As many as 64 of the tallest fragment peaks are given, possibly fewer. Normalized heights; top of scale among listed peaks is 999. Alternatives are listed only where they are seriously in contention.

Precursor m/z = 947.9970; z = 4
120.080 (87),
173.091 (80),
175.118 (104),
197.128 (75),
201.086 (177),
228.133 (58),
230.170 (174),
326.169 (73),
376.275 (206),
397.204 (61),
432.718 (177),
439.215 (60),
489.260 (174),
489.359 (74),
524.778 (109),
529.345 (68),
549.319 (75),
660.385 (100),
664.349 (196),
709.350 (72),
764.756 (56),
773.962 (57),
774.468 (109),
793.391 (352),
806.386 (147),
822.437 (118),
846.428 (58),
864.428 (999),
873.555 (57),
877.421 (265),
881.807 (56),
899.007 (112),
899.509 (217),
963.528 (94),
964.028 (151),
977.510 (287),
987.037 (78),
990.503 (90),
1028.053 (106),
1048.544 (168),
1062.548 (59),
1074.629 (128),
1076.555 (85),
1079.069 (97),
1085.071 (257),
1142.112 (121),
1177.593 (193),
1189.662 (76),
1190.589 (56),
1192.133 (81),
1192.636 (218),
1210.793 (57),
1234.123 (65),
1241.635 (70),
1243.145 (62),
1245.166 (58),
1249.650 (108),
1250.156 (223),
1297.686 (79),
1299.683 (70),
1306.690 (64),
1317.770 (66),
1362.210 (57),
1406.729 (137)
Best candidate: (tmt)-TAFDEAIAELDTLN(deam)EESYK(tmt)DSTLIMQLLR
Estimated confidence: possible
Competing matches: (tmt)-TAFDEAIAELDTLNEESYK(tmt)DSTLIMQLLR selected as M+1 [possible]
From protein: 14-3-3 domain-containing protein (YWHAB, A0ABI7YDN1) | Location: 226-254 | Taxon: Felis catus | Neutral mass: 3787.959 Da
Assignments for the leading candidate: 120.08 (immonium F) | 173.09 (int(EA-CO)) | 175.12 (y1+) | 201.09 (int(EA)) | 230.17 (whole tag) | 529.35 (y4+) | 549.32 (b3+) | 660.39 (y5+) | 664.35 (b4+) | 773.96 (y11++) | 793.39 (b5+) | 846.43 (b6-H2O+) | 864.43 (b6+) | 899.01 (y13++) | 899.51 (y13++ 13C) | 963.53 (y14++) | 964.03 (y14++ 13C) | 977.51 (b7+) | 1028.05 (y15++) | 1048.54 (b8+) | 1074.63 (y9+) | 1076.56 (y16-H2O++) | 1142.11 (y17++) | 1177.59 (b9+) | 1189.66 (y10+) | 1192.64 (y18++) | 1241.64 (y19-NH3++) | 1250.16 (y19++) | 1297.69 (y20-H2O++) | 1306.69 (y20++) | 1362.21 (y21-H2O++) | 1406.73 (y22++)

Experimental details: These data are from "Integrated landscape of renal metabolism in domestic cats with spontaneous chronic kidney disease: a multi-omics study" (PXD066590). Taxonomy: Felis catus. Recorded for this sample: material: kidney cortex. Enzymatic digestion was performed using trypsin. Spectrometer: Orbitrap Fusion Lumos.